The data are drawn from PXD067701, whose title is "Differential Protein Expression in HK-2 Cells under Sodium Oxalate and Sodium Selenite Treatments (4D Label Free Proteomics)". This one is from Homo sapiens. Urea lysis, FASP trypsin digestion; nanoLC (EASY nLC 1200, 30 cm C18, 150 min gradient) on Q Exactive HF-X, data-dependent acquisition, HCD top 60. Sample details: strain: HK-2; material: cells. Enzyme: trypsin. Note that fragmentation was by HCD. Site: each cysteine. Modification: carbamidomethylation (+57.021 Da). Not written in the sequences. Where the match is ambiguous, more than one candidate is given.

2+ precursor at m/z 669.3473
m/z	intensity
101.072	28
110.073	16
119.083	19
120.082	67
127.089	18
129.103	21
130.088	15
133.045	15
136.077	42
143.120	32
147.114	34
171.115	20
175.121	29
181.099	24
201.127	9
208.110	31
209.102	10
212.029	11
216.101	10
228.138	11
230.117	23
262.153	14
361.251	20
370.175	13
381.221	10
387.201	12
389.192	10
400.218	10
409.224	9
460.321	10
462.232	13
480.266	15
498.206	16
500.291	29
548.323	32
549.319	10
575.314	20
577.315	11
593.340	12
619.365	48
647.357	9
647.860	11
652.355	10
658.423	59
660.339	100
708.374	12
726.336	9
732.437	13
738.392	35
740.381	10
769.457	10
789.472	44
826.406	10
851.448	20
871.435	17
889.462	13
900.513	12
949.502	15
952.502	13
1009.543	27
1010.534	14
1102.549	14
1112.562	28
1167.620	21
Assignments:
y1+ +R	175.12
y4+ +PYI	548.32
y5+ +A	619.37
y6+ +I	732.44
y7+ +G	789.47
y8+ +C	949.50
y9+ +Y	1112.56
b3+ +QPY	389.19
b2-H2O+	208.11
a1+	101.07
precursor-H2O++	660.34
C(cam) immonium	133.05
Y immonium	136.08
Hits:
* QPYCGIAPYIR 99%
Mods: only the fixed ones; Monoisotopic mass: 1336.6598 Da; Matched intensity: 33%; Observed mass: 1336.680 Da